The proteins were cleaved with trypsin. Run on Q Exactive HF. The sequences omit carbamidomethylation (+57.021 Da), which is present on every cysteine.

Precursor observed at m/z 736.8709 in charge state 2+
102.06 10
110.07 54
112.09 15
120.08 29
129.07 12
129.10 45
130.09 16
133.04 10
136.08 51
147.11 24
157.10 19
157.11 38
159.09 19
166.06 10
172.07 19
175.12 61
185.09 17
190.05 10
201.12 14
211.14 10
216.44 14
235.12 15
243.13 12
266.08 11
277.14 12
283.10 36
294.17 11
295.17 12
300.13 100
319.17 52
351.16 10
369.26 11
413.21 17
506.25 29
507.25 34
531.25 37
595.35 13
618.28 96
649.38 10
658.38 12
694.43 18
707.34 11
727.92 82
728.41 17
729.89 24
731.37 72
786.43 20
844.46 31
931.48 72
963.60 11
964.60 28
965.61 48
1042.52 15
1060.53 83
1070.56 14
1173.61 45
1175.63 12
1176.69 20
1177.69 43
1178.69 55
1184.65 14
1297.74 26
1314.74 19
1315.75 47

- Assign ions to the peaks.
  m/z 102.06: Imm-E
m/z 112.09: Imm-R-17
m/z 157.11: y(1)-18
m/z 172.07: b(2)
m/z 175.12: y(1)
m/z 283.10: b(3)-17
m/z 300.13: b(3)
m/z 319.17: y(3)
m/z 413.21: b(4)
m/z 531.25: y(5)
m/z 618.28: y(6)
m/z 731.37: y(7)
m/z 844.46: y(8)
m/z 931.48: y(9)
m/z 1042.52: y(10)-18
m/z 1060.53: y(10)
m/z 1173.61: y(11)

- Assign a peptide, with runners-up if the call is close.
    NGQIESLISPDGSR [near certain]

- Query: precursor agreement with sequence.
  +0.4 ppm, based on a calculated m/z of 736.8706.

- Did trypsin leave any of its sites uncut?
  No missed sites.

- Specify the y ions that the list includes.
  y1, y3, y5, y6, y7, y8, y9, y10 and y11.